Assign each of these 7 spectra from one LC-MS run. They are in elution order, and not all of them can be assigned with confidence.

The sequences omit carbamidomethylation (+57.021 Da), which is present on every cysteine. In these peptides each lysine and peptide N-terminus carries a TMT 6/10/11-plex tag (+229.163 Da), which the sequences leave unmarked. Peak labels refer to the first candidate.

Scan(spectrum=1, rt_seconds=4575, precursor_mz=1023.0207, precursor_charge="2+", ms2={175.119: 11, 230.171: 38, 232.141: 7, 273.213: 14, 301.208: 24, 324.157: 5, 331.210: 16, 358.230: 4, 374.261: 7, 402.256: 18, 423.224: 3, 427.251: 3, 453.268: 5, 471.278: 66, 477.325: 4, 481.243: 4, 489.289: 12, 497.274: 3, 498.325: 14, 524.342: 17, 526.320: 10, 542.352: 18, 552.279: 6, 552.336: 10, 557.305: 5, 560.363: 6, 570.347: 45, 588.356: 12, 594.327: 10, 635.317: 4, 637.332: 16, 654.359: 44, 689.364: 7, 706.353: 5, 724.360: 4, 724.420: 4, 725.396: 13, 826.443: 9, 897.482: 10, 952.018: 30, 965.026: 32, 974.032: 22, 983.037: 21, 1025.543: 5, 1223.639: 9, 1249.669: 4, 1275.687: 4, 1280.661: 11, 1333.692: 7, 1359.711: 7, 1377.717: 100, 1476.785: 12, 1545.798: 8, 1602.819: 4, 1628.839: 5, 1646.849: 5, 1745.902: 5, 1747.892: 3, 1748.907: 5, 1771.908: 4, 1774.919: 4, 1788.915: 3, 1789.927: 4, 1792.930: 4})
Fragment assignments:
y1	175.119
y2	232.141
y3	331.210
y5	557.305
y6	654.359
y7	725.396
y8	826.443
y9	897.482
y10	1025.543
y12	1223.639
y13	1280.661
y14	1377.717
y14++	689.364
y15	1476.785
b1	301.208
b2	402.256
y6-NH3	637.332
y14-H2O	1359.711
y16-H3PO4	1545.798
y17-H3PO4	1646.849
b3-H3PO4	471.278
b4-H3PO4	570.347
b6-H3PO4	724.420
a1	273.213
a2	374.261
prec-H3PO4++	974.032
internal-PPE	324.157
internal-PPEV	423.224
internal-PGPTQ	481.243
internal-PGPTQA	552.279
tag ion	230.171
What it could be:
1. ATS[Phospho]VPGPTQATAPPEVGR (0.99)
Molecular formula: C82[13C]4H143N23[15N]O31P; Precursor error: +3.7 ppm; Taxon: Mus musculus; Residues whose order the peaks leave open: P7-T8, P14-E15

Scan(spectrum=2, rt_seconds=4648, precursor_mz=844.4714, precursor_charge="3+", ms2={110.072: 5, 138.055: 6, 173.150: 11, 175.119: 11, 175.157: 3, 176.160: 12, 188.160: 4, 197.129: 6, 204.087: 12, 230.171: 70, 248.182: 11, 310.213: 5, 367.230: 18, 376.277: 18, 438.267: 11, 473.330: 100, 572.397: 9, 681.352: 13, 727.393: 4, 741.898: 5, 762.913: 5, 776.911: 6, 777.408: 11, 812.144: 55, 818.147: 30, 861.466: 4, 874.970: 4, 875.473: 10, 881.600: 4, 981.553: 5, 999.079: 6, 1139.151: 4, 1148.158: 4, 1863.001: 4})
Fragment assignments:
y1	376.277
y2	473.330
y3	572.397
y6	881.600
b1	367.230
b2	438.267
b4	681.352
b11-H3PO4++	776.911
b13-H3PO4++	874.970
internal-PVL	310.213
H immonium	110.072
tag ion	230.171
What it could be:
1. HAQDSS[Phospho]KEGTAPVLVPK (0.35)
2. HAQDSSKEGT[Phospho]APVLVPK (0.30)
3. HAQDS[Phospho]SKEGTAPVLVPK (0.30)
Positional isomers that this scan does not fully resolve.
Taxon: Mus musculus

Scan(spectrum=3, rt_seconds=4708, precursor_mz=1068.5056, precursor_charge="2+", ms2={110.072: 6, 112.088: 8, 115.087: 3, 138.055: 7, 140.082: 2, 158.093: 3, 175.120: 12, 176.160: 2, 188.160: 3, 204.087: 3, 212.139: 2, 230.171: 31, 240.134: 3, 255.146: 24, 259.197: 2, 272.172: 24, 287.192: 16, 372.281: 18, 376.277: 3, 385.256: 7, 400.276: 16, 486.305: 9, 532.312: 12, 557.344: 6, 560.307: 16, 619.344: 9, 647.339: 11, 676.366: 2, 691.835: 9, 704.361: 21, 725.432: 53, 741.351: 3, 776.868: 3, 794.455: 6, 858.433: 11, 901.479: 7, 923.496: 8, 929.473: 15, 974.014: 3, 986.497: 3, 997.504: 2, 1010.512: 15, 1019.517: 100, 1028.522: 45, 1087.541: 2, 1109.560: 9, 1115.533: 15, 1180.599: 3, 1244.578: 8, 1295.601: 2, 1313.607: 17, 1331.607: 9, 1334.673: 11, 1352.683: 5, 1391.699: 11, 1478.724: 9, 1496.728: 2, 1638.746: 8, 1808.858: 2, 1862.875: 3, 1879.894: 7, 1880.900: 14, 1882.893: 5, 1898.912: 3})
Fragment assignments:
y1	175.120
y2	272.172
y3	385.256
y4	486.305
y5	557.344
y7	725.432
b1	287.192
b2	400.276
b3	560.307
b4	647.339
b5	704.361
b7	858.433
b8	929.473
b9	986.497
b10	1115.533
b11	1244.578
y1-NH3	158.093
y2-NH3	255.146
y8-H3PO4	794.455
y9-H3PO4	923.496
y11-H3PO4	1109.560
y12-H3PO4	1180.599
y14-H3PO4	1334.673
y15-H3PO4	1391.699
y16-H3PO4	1478.724
y17-H3PO4	1638.746
b12-H3PO4	1313.607
a1	259.197
a2	372.281
a3	532.312
a4	619.344
a5	676.366
a8	901.479
a10	1087.541
prec-H3PO4++	1019.517
internal-PAA	240.134
R-NH3 immonium	112.088
tag ion	230.171
What it could be:
1. GLCSGPGAGEES[Phospho]PAATLPR (0.99)
Molecular formula: C83[13C]4H144N24[15N]O33PS; Precursor error: +2.1 ppm; Taxon: Mus musculus; Residues whose order the peaks leave open: P6-G7, P13-A14

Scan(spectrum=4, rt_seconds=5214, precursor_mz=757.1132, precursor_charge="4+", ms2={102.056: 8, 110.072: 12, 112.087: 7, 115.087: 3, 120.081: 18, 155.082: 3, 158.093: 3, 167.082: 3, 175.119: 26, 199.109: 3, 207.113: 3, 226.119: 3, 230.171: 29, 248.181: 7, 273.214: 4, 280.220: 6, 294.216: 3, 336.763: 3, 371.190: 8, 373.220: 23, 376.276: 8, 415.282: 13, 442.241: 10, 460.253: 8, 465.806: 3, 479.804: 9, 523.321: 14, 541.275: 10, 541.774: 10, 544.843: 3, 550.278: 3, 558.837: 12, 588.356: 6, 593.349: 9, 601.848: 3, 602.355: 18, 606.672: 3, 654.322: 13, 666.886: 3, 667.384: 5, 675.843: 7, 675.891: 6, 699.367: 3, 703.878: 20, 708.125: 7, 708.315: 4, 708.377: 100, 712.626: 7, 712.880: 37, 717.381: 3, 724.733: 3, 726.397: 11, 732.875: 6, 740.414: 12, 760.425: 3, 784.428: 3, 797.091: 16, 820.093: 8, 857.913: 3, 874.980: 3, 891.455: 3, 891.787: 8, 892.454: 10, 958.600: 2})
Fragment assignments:
y1	175.119
y3	373.220
b1++	294.216
b3++	415.282
b4	958.600
b4++	479.804
b5++	523.321
b6++	558.837
b7++	602.355
b8++	675.891
b9++	740.414
y1-NH3	158.093
y4-H3PO4	442.241
y6-H3PO4	654.322
y10-H3PO4++	541.275
b7-H2O++	593.349
b8-H2O++	666.886
b12-H3PO4++	874.980
E immonium	102.056
R-NH3 immonium	112.087
F immonium	120.081
tag ion	230.171
y10-H3PO4++ 13C	541.774
What it could be:
1. KLEESASFESLS[Phospho]PSSRPDS[Phospho]PTR (0.70)
2. KLEESASFES[Phospho]LSPSSRPDS[Phospho]PTR (0.15)
Positional isomers that this scan does not fully resolve.
Taxon: Mus musculus

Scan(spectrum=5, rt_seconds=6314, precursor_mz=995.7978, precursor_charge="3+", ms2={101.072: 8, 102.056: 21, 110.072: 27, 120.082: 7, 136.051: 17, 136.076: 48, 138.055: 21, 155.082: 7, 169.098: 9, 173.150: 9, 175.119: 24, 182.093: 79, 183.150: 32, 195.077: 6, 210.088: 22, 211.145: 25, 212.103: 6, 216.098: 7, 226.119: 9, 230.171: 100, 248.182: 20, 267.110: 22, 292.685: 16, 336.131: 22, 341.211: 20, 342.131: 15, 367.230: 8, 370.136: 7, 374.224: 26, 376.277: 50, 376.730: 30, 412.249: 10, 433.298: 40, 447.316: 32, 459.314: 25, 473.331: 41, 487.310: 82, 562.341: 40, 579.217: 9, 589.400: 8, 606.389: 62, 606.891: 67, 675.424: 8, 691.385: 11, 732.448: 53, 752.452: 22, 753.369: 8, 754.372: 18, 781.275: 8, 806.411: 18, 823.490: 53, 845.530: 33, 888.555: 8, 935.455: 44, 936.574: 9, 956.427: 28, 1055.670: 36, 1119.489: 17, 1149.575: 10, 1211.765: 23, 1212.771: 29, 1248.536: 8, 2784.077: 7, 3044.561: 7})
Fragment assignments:
y1	376.277
y2	433.298
y3	562.341
y4	675.424
y5	732.448
y6	845.530
y8	1055.670
b1	367.230
b6	754.372
b8	956.427
b9	1119.489
b10	1248.536
internal-SGA	216.098
Q immonium	101.072
E immonium	102.056
H immonium	110.072
Y immonium	136.076
tag ion	230.171
What it could be:
1. HGSGADSDYENTQS[Phospho]GDPLLGLEGK (0.60)
2. HGSGADSDYENT[Phospho]QSGDPLLGLEGK (0.25)
Positional isomers that this scan does not fully resolve.
Taxon: Mus musculus

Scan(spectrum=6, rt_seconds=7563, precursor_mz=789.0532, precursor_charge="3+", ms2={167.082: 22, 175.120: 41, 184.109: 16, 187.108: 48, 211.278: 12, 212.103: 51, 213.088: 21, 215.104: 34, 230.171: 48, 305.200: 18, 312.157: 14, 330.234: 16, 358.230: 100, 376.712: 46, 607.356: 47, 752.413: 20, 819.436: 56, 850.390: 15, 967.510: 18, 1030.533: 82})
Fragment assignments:
y1	175.120
y5	607.356
y7	819.436
y9	1030.533
b1	358.230
b5	850.390
b5-H3PO4	752.413
a1	330.234
internal-PN-CO	184.109
internal-VS	187.108
internal-PN	212.103
internal-DP	213.088
internal-DV	215.104
internal-PDV	312.157
tag ion	230.171
What it could be:
1. QPS[Phospho]LDVDVGDPNPDVVSFR (0.90)
Molecular formula: C97[13C]4H159N25[15N]O37P; Precursor error: +7.4 ppm; Taxon: Mus musculus; Residues whose order the peaks leave open: P2-D5, V6-D10, P11-N12, P13-D14, V15-F18

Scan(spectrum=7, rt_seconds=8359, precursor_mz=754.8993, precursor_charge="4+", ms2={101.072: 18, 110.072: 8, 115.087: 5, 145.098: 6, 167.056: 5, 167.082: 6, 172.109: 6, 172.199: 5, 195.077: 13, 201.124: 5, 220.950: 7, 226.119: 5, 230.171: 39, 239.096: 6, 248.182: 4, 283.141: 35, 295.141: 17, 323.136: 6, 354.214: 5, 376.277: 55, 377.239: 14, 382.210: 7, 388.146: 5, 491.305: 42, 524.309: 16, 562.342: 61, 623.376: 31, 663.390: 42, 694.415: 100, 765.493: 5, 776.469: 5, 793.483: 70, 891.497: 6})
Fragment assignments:
y1	376.277
y2	491.305
y3	562.342
y4	663.390
y5	776.469
y6	891.497
b1	377.239
b2	524.309
b3	623.376
b4	694.415
b5	793.483
a5	765.493
internal-PQ	226.119
internal-PGQ	283.141
internal-VPGQ	382.210
Q immonium	101.072
tag ion	230.171
What it could be:
1. FFVAVPGQVIS[Phospho]PQSSSGGADLTADK (0.60)
2. FFVAVPGQVISPQS[Phospho]SSGGADLTADK (0.10)
3. FFVAVPGQVISPQSS[Phospho]SGGADLTADK (0.10)
4. FFVAVPGQVISPQSSS[Phospho]GGADLTADK (0.10)
Positional isomers that this scan does not fully resolve.
Taxon: Mus musculus

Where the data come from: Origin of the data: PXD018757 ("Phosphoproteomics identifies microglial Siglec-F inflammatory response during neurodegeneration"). Species: Mus musculus. enzyme=trypsin. The technique used to fragment the peptides was HCD.